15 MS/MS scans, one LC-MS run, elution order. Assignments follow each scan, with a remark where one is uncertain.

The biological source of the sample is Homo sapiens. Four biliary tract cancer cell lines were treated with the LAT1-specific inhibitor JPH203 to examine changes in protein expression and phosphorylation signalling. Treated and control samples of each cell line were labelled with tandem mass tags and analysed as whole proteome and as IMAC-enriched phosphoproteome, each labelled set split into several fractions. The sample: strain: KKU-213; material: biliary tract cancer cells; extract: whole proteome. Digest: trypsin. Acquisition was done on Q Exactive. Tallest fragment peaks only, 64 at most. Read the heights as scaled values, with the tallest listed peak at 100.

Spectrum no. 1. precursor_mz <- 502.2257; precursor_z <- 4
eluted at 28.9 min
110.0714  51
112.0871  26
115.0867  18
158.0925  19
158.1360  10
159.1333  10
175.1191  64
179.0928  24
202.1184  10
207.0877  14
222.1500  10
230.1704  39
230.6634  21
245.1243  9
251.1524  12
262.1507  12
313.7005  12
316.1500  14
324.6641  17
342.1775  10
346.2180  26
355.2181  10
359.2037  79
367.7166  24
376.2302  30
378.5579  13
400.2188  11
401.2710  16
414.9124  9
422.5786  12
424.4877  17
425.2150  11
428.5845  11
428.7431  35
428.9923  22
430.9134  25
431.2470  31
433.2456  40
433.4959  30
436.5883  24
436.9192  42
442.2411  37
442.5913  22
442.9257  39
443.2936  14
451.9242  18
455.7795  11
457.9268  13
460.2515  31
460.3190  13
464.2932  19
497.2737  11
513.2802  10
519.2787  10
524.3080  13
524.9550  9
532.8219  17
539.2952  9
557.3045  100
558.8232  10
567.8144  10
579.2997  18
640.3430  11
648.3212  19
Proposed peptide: [TMT6plex]-RDK[TMT6plex]S[Phospho]HS[Phospho]HT[Phospho]PSR - highly likely, 95%
PTMs: a TMT 6/10/11-plex tag on the N-terminus, a TMT 6/10/11-plex tag on K3, phosphorylation on S4, phosphorylation on S6 and phosphorylation on T8; Intensity explained: 30%; Protein's organism: Homo sapiens
Peak annotations:
110.0714  H immonium
112.0871  R-NH3 immonium
158.0925  y1-NH3
175.1191  y1
230.1704  cleaved tag
245.1243  y2-NH3
251.1524  b2++
262.1507  y2
342.1775  y3-NH3
359.2037  y3
442.2411  y4-H3PO4
464.2932  b4-H3PO4++
513.2802  b4++
532.8219  b5-H3PO4++
579.2997  y5-H3PO4

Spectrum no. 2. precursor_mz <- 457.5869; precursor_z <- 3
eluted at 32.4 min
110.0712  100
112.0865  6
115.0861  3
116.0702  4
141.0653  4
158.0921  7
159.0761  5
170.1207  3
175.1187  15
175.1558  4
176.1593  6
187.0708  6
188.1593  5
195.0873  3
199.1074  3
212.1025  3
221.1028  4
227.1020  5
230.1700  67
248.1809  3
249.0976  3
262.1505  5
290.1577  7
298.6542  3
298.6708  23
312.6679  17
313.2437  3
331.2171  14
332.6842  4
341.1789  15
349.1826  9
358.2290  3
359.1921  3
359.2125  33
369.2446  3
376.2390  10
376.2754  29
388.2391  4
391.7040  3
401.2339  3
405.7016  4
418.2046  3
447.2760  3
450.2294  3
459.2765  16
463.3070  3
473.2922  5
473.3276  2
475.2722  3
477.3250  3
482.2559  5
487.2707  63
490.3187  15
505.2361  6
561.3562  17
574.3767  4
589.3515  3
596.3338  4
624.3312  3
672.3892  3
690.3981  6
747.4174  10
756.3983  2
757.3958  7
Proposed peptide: [TMT6plex]-Q[Deamidated]QHGEANK[TMT6plex] - highly likely, 90% / [TMT6plex]-QQ[Deamidated]HGEANK[TMT6plex] - less likely, 5%
The site of the modification is ambiguous.
PTMs: a TMT 6/10/11-plex tag on the N-terminus, deamidation on Q1 and a TMT 6/10/11-plex tag on K8; Intensity explained: 68%; Protein's organism: Homo sapiens
Peak annotations for the first candidate:
110.0712  H immonium
159.0761  internal-GE-CO
187.0708  internal-GE
195.0873  internal-HG
230.1700  cleaved tag
312.6679  b3++
331.2171  a1
341.1789  b4++
359.2125  b1
376.2754  y1
405.7016  b5++
459.2765  a2
473.2922  y2-NH3
487.2707  b2
490.3187  y2
561.3562  y3
596.3338  a3
624.3312  b3
672.3892  y4-H2O
690.3981  y4
747.4174  y5

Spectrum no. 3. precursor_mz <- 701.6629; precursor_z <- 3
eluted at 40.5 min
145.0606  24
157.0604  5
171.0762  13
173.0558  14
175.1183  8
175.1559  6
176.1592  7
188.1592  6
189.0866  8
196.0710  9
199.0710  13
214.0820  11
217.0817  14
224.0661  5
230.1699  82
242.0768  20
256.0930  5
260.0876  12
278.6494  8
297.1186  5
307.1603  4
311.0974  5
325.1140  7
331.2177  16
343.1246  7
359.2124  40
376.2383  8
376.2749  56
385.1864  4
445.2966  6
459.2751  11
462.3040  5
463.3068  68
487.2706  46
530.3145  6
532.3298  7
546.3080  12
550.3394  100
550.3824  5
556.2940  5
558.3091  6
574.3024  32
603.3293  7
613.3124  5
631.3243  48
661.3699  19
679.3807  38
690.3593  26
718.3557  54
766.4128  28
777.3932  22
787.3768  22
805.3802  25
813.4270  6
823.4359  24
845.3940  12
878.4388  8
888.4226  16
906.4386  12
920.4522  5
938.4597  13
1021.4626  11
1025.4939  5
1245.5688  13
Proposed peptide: [TMT6plex]-EQSGSSTN[Deamidated]GSN[Deamidated]GSESSK[TMT6plex] - almost certain, 99%
PTMs: a TMT 6/10/11-plex tag on the N-terminus, deamidation on N8, deamidation on N11 and a TMT 6/10/11-plex tag on K17; Intensity explained: 86%; Protein's organism: Homo sapiens
Peak annotations:
145.0606  internal-SG
171.0762  internal-ST-H2O
173.0558  internal-N[Deamidated]G
189.0866  internal-ST
199.0710  internal-TN[Deamidated]-H2O
217.0817  internal-TN[Deamidated]
230.1699  cleaved tag
242.0768  internal-N[Deamidated]GS-H2O
260.0876  internal-N[Deamidated]GS
331.2177  a1
359.2124  b1
376.2749  y1
445.2966  y2-H2O
459.2751  a2
463.3068  y2
487.2706  b2
532.3298  y3-H2O
546.3080  a3
550.3394  y3
556.2940  b3-H2O
574.3024  b3
603.3293  a4
613.3124  b4-H2O
631.3243  b4
661.3699  y4-H2O
679.3807  y4
690.3593  a5
718.3557  b5
766.4128  y5
777.3932  a6
787.3768  b6-H2O
805.3802  b6
823.4359  y6
878.4388  a7
888.4226  b7-H2O
906.4386  b7
920.4522  y7-H2O
938.4597  y7
1021.4626  b8
1025.4939  y8

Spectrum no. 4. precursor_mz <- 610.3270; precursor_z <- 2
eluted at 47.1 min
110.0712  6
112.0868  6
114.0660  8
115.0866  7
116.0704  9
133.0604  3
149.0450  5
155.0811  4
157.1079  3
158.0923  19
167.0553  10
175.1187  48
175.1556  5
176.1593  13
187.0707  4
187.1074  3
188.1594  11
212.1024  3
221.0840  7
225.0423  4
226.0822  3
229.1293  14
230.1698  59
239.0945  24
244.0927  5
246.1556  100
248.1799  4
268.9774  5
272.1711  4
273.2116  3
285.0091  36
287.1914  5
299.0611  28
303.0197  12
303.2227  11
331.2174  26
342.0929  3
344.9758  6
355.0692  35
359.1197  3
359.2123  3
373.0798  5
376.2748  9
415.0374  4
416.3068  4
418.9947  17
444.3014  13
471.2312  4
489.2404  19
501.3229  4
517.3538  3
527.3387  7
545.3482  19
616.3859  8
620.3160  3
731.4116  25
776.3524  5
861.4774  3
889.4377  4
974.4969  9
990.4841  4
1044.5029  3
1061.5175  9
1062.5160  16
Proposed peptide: [TMT6plex]-TLTADQDAR - almost certain, 99%
PTMs: a TMT 6/10/11-plex tag on the N-terminus; Intensity explained: 54%; Protein's organism: Homo sapiens
Peak annotations:
112.0868  R-NH3 immonium
157.1079  y1-H2O
158.0923  y1-NH3
175.1187  y1
187.0707  internal-AD
229.1293  y2-NH3
230.1698  cleaved tag
244.0927  internal-DQ
246.1556  y2
303.2227  a1
331.2174  b1
359.1197  internal-DQD
416.3068  a2
444.3014  b2
471.2312  y4-H2O
489.2404  y4
517.3538  a3
527.3387  b3-H2O
545.3482  b3
616.3859  b4
731.4116  b5
776.3524  y7
889.4377  y8
974.4969  b7

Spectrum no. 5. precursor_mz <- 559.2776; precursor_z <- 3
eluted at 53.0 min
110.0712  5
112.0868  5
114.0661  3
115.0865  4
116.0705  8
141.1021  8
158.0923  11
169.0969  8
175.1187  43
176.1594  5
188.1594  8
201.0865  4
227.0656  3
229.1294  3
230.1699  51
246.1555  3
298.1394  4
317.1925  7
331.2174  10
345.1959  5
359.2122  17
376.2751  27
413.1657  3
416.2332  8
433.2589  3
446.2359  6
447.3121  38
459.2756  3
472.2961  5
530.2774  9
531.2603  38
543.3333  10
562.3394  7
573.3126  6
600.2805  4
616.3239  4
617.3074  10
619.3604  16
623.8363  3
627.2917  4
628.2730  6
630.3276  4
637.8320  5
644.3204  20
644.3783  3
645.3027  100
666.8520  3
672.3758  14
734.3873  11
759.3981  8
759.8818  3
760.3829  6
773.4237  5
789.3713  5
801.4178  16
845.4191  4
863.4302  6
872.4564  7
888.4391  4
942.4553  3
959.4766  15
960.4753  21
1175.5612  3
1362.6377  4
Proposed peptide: [TMT6plex]-EGN[Deamidated]NPAEN[Deamidated]GDAK[TMT6plex] - more likely than not, 75% / [TMT6plex]-EGNN[Deamidated]PAEN[Deamidated]GDAK[TMT6plex] - less likely, 20%
The site of the modification is ambiguous.
Protein's organism: Homo sapiens
Peak annotations for the first candidate:
141.1021  internal-PA-CO
169.0969  internal-PA
201.0865  internal-AE
230.1699  cleaved tag
298.1394  internal-PAE
331.2174  a1
359.2122  b1
376.2751  y1
413.1657  internal-PAEN[Deamidated]
416.2332  b2
447.3121  y2
531.2603  b3
562.3394  y3
617.3074  a4
619.3604  y4
627.2917  b4-H2O
628.2730  b4-NH3
645.3027  b4
734.3873  y5
845.4191  y6-H2O
863.4302  y6

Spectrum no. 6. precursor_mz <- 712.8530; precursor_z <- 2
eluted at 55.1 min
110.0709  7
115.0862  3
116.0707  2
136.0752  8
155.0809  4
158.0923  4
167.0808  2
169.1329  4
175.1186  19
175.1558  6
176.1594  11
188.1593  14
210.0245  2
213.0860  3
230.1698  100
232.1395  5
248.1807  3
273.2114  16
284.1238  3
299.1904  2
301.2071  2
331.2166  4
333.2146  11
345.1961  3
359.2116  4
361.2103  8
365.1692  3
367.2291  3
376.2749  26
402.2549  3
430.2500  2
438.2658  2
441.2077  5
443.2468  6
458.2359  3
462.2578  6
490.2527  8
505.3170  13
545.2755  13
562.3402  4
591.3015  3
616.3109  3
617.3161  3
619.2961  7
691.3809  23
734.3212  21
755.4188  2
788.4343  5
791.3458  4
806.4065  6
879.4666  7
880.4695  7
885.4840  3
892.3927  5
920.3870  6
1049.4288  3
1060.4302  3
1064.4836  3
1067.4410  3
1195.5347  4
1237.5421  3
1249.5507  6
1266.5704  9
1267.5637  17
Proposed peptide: [TMT6plex]-MEEDGEEK[TMT6plex] - almost certain, 99%
PTMs: a TMT 6/10/11-plex tag on the N-terminus and a TMT 6/10/11-plex tag on K8; Intensity explained: 50%; Protein's organism: Homo sapiens
Peak annotations:
230.1698  cleaved tag
333.2146  a1
361.2103  b1
376.2749  y1
462.2578  a2
490.2527  b2
505.3170  y2
591.3015  a3
619.2961  b3
691.3809  y4
734.3212  b4
791.3458  b5
806.4065  y5
892.3927  a6
920.3870  b6
1049.4288  b7
1064.4836  y7

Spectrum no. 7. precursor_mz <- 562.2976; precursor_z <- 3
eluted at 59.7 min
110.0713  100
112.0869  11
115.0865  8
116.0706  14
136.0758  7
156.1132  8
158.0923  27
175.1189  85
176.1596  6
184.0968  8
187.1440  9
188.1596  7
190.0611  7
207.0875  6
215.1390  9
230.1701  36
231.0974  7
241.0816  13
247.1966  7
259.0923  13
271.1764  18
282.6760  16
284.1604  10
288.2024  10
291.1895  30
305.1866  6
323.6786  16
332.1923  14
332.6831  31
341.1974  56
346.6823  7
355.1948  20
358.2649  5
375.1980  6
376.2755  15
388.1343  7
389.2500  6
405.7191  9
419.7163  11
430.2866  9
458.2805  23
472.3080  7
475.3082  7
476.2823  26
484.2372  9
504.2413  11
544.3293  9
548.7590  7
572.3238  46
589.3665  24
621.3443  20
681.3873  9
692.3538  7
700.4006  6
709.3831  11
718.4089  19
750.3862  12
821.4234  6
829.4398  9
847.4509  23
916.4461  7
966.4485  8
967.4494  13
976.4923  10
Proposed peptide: [TMT6plex]-K[Succinyl]NHEEEISTLR - highly likely, 90%
PTMs: a TMT 6/10/11-plex tag on the N-terminus and succinylation on K1; Intensity explained: 62%; Protein's organism: Homo sapiens
Peak annotations:
110.0713  H immonium
112.0869  R-NH3 immonium
158.0923  y1-NH3
175.1189  y1
187.1440  internal-TL-CO
215.1390  internal-TL
230.1701  cleaved tag
231.0974  internal-EE-CO
241.0816  internal-EE-H2O
259.0923  internal-EE
271.1764  y2-NH3
288.2024  y2
346.6823  b3-NH3++
355.1948  b3++
388.1343  internal-EEE
389.2500  y3
419.7163  b4++
430.2866  a1
458.2805  b1
476.2823  y4
484.2372  b5++
544.3293  a2
548.7590  b6++
572.3238  b2
589.3665  y5
681.3873  a3
692.3538  b3-NH3
700.4006  y6-H2O
709.3831  b3
718.4089  y6
829.4398  y7-H2O
847.4509  y7
976.4923  y8

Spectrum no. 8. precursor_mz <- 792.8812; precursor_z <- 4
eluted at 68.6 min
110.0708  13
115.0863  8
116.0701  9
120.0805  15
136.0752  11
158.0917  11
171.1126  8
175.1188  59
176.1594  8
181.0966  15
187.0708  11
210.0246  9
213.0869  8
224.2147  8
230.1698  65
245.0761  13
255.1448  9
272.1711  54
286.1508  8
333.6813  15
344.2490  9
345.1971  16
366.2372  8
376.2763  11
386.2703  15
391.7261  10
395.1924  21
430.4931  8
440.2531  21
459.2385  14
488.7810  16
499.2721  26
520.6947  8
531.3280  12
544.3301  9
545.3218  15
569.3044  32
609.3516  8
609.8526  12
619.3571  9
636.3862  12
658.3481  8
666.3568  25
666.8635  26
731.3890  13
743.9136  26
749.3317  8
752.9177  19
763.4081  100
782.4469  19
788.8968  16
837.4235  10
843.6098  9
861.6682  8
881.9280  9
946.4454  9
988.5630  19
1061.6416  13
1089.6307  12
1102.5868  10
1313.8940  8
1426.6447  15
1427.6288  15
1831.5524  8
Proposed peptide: [TMT6plex]-RPGGAGGPPIQDEDEGEEGPTEPPPAEPR selected as M+1 - almost certain, 99%
PTMs: a TMT 6/10/11-plex tag on the N-terminus; Intensity explained: 60%; Protein's organism: Homo sapiens
Peak annotations:
158.0917  y1-NH3
175.1188  y1
187.0708  internal-EG
230.1698  cleaved tag
245.0761  internal-DE
255.1448  y2-NH3
272.1711  y2
333.6813  y6++
386.2703  b1
391.7261  b7++
395.1924  internal-PPAE
440.2531  b8++
488.7810  b9++
545.3218  b10++
569.3044  y5
609.3516  b11++
609.8526  b11++ M+1
658.3481  b12-NH3++
666.3568  y6
666.8635  b12++
731.3890  b13++
763.4081  y7
782.4469  b7
788.8968  b14++
881.9280  b16++
946.4454  b17++
1061.6416  a10
1089.6307  b10

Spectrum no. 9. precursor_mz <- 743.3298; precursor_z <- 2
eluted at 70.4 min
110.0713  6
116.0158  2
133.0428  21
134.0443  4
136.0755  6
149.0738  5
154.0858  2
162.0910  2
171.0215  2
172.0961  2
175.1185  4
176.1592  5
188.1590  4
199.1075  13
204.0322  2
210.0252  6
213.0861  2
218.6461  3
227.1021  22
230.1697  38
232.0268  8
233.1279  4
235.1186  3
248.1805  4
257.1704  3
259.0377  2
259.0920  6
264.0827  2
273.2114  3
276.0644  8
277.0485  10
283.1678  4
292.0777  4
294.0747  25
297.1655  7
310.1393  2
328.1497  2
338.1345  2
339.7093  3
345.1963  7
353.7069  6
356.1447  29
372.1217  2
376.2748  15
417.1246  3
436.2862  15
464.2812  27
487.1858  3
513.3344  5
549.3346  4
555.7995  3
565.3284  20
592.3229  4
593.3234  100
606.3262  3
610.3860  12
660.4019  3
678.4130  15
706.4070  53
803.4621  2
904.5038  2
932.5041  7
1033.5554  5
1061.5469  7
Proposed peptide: [TMT6plex]-PHEIPEEMC[Carbamidomethyl]D - almost certain, 99%
PTMs: a TMT 6/10/11-plex tag on the N-terminus and carbamidomethylation on C9; Intensity explained: 72%; Protein's organism: Homo sapiens
Peak annotations:
110.0713  H immonium
133.0428  C(cam) immonium
134.0443  y1
199.1075  internal-PE-CO
227.1021  internal-PE
230.1697  cleaved tag
259.0920  internal-EE
264.0827  internal-MC[Carbamidomethyl]-CO
276.0644  y2-H2O
292.0777  internal-MC[Carbamidomethyl]
294.0747  y2
338.1345  internal-PEE-H2O
356.1447  internal-PEE
436.2862  a2
464.2812  b2
487.1858  internal-PEEM
565.3284  a3
593.3234  b3
678.4130  a4
706.4070  b4
803.4621  b5
904.5038  a6
932.5041  b6
1033.5554  a7
1061.5469  b7

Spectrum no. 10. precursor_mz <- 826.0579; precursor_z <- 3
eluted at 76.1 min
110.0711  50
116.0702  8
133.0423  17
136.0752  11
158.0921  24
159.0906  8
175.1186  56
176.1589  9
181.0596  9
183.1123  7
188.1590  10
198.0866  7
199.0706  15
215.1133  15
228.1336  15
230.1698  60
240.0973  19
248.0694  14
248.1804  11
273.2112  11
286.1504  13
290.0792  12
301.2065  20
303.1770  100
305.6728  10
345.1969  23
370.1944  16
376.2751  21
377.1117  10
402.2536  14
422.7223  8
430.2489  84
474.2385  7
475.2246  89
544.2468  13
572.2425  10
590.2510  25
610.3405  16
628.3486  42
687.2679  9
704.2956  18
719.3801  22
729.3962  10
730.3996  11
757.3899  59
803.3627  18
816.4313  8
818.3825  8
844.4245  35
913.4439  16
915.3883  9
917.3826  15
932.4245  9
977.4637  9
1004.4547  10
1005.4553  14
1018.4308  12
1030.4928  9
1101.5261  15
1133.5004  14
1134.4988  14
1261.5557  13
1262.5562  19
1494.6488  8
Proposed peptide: [TMT6plex]-AEPTESC[Carbamidomethyl]EQIAVQVNN[Deamidated]GDAGR selected as M+1 - highly likely, 90%
PTMs: a TMT 6/10/11-plex tag on the N-terminus, carbamidomethylation on C7 and deamidation on N16; Intensity explained: 71%; Protein's organism: Homo sapiens
Peak annotations:
133.0423  C(cam) immonium
158.0921  y1-NH3
175.1186  y1
215.1133  y2-NH3
228.1336  internal-VQ
230.1698  cleaved tag
248.0694  internal-SC[Carbamidomethyl]
273.2112  a1
286.1504  y3-NH3
290.0792  internal-C[Carbamidomethyl]E
301.2065  b1
303.1770  y3
377.1117  internal-ESC[Carbamidomethyl]
402.2536  a2
430.2489  b2
475.2246  y5
572.2425  y6-H2O
590.2510  y6
610.3405  b4-H2O
628.3486  b4
687.2679  y7-NH3
704.2956  y7
729.3962  a5
730.3996  a5 M+1
757.3899  b5
803.3627  y8
816.4313  a6
844.4245  b6
1004.4547  b7
1005.4553  b7 M+1
1030.4928  y10
1101.5261  y11
1133.5004  b8
1134.4988  b8 M+1
1261.5557  b9
1262.5562  b9 M+1

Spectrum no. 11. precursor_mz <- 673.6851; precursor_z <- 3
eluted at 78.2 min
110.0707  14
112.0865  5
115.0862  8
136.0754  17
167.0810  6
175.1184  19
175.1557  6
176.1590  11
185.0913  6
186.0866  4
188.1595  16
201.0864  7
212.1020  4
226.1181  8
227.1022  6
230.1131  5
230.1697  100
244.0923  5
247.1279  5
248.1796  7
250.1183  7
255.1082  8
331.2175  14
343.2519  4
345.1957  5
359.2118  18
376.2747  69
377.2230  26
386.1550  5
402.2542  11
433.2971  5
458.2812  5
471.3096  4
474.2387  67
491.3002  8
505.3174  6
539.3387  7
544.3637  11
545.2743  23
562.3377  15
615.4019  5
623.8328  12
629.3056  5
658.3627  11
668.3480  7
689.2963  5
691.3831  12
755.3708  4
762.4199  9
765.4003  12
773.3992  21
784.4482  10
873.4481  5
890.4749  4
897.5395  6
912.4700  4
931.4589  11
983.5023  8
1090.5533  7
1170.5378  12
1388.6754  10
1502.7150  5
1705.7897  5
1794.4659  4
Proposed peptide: [TMT6plex]-EN[Deamidated]AIDRAEQAEADK[TMT6plex] - about even, 50% / [TMT6plex]-EN[Deamidated]ALDRAEQAEADK[TMT6plex] - about even, 50%
The I/L forms fit the peaks equally well.
Peak annotations for the first candidate:
112.0865  R-NH3 immonium
201.0864  internal-AE
230.1697  cleaved tag
331.2175  a1
359.2118  b1
376.2747  y1
474.2387  b2
491.3002  y2
545.2743  b3
562.3377  y3
623.8328  y9++
658.3627  b4
691.3831  y4
755.3708  b5-H2O
762.4199  y5
873.4481  y6-NH3
890.4749  y6
912.4700  b6-NH3
983.5023  b7-NH3
1090.5533  y8

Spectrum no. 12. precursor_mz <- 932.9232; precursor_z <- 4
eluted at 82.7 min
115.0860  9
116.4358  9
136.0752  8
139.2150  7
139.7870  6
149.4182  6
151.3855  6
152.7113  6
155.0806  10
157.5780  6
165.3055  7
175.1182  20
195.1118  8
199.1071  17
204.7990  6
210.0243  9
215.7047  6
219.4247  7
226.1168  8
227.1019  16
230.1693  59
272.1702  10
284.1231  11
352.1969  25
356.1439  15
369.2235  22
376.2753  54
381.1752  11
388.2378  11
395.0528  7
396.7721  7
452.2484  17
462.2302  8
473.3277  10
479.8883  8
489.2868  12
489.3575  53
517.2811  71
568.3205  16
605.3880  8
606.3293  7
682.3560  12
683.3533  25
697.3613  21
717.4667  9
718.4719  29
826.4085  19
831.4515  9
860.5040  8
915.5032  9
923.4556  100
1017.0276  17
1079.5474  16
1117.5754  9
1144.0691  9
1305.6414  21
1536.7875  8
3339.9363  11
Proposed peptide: [TMT6plex]-GTEPS[Phospho]PGGT[Phospho]PQPSRPVS[Phospho]PAGPPEGVPEEAQPPR - about even, 55% / [TMT6plex]-GTEPS[Phospho]PGGTPQPS[Phospho]RPVS[Phospho]PAGPPEGVPEEAQPPR - less likely, 15% / [TMT6plex]-GTEPS[Phospho]PGGT[Phospho]PQPS[Phospho]RPVSPAGPPEGVPEEAQPPR - less likely, 15%
The site of the modification is ambiguous.
Protein's organism: Homo sapiens
Peak annotations for the first candidate:
155.0806  internal-PG
175.1182  y1
195.1118  internal-PP
199.1071  internal-EP-CO
226.1168  internal-PQ
227.1019  internal-EP
230.1693  cleaved tag
272.1702  y2
284.1231  internal-PEG
352.1969  y3-NH3
356.1439  internal-PEE
369.2235  y3
381.1752  internal-GPPE
388.2378  b2
462.2302  y8++
489.2868  a3
517.2811  b3
568.3205  y5
683.3533  b5-H3PO4
697.3613  y6
826.4085  y7
923.4556  y8
1079.5474  y10
1305.6414  y12

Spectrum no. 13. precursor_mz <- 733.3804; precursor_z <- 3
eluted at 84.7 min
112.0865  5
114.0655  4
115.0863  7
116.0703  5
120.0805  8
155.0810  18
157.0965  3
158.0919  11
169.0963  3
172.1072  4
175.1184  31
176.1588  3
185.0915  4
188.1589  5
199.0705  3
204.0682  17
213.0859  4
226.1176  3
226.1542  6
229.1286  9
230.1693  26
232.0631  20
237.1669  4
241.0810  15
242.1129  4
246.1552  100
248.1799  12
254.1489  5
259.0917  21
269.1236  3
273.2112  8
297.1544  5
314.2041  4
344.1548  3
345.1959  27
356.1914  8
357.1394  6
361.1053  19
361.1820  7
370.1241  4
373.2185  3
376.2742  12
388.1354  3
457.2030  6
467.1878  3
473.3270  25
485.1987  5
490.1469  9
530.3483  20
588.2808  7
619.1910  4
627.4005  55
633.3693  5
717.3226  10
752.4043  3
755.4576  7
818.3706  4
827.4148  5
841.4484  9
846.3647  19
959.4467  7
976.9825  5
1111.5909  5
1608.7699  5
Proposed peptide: [TMT6plex]-N[Deamidated]ENEEILERPAQLAN[Deamidated]AR - highly likely, 95%
PTMs: a TMT 6/10/11-plex tag on the N-terminus, deamidation on N1 and deamidation on N15; Intensity explained: 42%; Protein's organism: Homo sapiens
Peak annotations:
112.0865  R-NH3 immonium
158.0919  y1-NH3
175.1184  y1
229.1286  y2-NH3
230.1693  cleaved tag
246.1552  y2
297.1544  internal-PAQ
344.1548  y3-NH3
345.1959  b1
361.1820  y3
588.2808  b3
717.3226  b4
818.3706  a5
827.4148  b12++
841.4484  y8
846.3647  b5
959.4467  b6
976.9825  b15++

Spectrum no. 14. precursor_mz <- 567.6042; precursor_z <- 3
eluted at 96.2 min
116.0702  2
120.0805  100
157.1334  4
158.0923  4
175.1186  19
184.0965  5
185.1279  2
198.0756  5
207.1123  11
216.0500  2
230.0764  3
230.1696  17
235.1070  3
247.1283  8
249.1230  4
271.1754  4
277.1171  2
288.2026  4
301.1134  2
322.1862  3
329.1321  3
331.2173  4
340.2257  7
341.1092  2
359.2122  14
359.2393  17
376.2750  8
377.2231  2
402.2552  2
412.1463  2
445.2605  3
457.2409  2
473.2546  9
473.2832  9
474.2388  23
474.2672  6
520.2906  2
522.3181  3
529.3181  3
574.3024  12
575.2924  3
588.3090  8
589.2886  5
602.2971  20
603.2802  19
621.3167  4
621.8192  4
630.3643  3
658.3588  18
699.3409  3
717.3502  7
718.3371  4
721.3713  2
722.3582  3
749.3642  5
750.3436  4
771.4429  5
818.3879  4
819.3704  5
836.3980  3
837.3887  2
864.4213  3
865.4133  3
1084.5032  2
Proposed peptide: [TMT6plex]-ENEFSFEDN[Deamidated]AIR - more likely than not, 65% / [TMT6plex]-EN[Deamidated]EFSFEDNAIR - less likely, 25%
The site of the modification is ambiguous.
Peak annotations for the first candidate:
120.0805  F immonium
157.1334  internal-AI-CO
158.0923  y1-NH3
175.1186  y1
185.1279  internal-AI
207.1123  internal-FS-CO
230.1696  cleaved tag
235.1070  internal-FS
249.1230  internal-EF-CO
271.1754  y2-NH3
277.1171  internal-EF
288.2026  y2
331.2173  a1
359.2122  b1
359.2393  y3
445.2605  a2
457.2409  y4-NH3
473.2546  b2
474.2672  y4
574.3024  a3
589.2886  y5
602.2971  b3
718.3371  y6
721.3713  a4
749.3642  b4
818.3879  b5-H2O
819.3704  b5-NH3
836.3980  b5

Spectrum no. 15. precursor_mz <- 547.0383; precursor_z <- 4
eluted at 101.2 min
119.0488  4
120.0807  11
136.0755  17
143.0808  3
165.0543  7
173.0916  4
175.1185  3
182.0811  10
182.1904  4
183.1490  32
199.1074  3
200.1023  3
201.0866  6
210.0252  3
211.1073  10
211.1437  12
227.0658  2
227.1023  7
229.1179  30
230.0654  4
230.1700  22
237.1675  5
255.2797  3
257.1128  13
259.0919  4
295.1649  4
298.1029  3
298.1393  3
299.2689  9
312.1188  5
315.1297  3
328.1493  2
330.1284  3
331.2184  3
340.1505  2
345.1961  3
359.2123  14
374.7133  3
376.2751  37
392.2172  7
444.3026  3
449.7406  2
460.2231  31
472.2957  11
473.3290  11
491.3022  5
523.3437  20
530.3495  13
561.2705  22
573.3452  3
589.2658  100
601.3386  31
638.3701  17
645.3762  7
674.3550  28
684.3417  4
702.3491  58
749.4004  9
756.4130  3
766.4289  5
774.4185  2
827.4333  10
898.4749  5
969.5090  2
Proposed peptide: [TMT6plex]-ELEPEAAEEALEN[Deamidated]GPK[TMT6plex] - highly likely, 90%
PTMs: a TMT 6/10/11-plex tag on the N-terminus, deamidation on N13 and a TMT 6/10/11-plex tag on K16; Intensity explained: 27%; Protein's organism: Homo sapiens
Peak annotations:
230.1700  cleaved tag
237.1675  y2++
298.1393  internal-PEA
312.1188  internal-AEE-H2O
330.1284  internal-AEE
331.2184  a1
359.2123  b1
376.2751  y1
444.3026  a2
472.2957  b2
473.3290  y2
530.3495  y3
573.3452  a3
601.3386  b3
645.3762  y4
756.4130  y5-H2O
774.4185  y5
827.4333  b5
898.4749  b6
969.5090  b7